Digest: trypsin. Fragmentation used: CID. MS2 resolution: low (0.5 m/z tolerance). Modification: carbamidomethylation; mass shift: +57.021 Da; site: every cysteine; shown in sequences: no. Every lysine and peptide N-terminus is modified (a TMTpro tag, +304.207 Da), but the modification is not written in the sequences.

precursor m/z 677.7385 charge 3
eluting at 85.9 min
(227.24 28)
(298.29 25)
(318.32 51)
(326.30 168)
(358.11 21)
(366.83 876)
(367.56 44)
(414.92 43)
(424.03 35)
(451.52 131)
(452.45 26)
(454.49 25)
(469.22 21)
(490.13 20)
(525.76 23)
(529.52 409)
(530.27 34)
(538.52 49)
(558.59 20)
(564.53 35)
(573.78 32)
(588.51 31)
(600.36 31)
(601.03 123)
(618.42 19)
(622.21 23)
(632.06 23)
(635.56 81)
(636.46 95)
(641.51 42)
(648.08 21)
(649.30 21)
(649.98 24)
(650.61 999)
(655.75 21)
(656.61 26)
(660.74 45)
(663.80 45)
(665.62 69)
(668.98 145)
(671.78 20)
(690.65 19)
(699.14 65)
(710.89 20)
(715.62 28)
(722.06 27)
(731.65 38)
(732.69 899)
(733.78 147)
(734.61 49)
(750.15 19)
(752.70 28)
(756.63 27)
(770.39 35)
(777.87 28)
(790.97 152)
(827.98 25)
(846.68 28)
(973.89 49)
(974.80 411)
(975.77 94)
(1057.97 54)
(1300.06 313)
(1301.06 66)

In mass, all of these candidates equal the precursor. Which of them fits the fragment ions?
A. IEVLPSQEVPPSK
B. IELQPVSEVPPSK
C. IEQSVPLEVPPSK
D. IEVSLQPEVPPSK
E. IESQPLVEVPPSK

IEVSLQPEVPPSK, labeled D. b and y ions matched: 9 for A, 10 for B, 7 for C, 12 for D and 9 for E.

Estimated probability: 99%
Assignments:
366.83 → y4++
451.52 → y1+
452.45 → y1+ isotope
529.52 → y7++
538.52 → y2+
601.03 → b8++
635.56 → y3+
699.14 → b10++
732.69 → y4+
733.78 → y4+ isotope
790.97 → b12++
846.68 → b5+
974.80 → b6+
975.77 → b6+ isotope
1057.97 → y7+
1300.06 → b9+
1301.06 → b9+ isotope